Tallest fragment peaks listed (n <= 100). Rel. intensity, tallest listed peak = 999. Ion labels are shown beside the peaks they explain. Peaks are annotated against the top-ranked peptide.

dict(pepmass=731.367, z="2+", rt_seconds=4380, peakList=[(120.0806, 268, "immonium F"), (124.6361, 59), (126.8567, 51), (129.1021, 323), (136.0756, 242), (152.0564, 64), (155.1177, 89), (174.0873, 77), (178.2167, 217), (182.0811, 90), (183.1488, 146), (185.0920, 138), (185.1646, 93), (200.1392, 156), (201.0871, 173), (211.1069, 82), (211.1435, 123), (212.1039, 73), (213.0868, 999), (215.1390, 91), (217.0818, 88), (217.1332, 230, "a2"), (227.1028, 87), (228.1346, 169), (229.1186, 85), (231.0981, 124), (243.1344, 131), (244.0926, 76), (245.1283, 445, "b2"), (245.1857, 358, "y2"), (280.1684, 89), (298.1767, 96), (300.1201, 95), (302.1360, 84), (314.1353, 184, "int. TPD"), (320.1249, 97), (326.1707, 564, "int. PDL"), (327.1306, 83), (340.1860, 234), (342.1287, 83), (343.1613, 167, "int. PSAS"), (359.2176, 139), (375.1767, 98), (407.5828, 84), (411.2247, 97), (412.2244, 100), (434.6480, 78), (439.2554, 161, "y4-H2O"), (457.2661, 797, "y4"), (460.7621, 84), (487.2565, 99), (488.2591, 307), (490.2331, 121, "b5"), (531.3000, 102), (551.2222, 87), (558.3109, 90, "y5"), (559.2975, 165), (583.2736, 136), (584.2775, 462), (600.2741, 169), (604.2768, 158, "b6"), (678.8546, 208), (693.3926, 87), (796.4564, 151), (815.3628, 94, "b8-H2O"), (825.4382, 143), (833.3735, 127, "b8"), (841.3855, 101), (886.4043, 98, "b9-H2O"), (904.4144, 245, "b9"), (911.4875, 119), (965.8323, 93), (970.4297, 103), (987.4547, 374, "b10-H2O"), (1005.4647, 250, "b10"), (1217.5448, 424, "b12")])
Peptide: FPSASNTQATPDLL
Confidence: near certain
Modifications: none
Chemical formula: C64H100N16O23
Bonds covered: 7 of 13
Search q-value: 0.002
Protein: Cingulin-like protein 1 (CGNL1, Q0VF96)
Location: 527-540
Species: Homo sapiens
Precursor neutral mass: 1460.719 Da

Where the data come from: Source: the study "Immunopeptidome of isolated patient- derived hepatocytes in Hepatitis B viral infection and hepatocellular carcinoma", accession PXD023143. The sample is from Homo sapiens. The sample: extract: HLA-I bound peptides (immunoprecipitation). No protease was used to prepare these peptides. MS/MS on Orbitrap Fusion Lumos, fragmentation by HCD.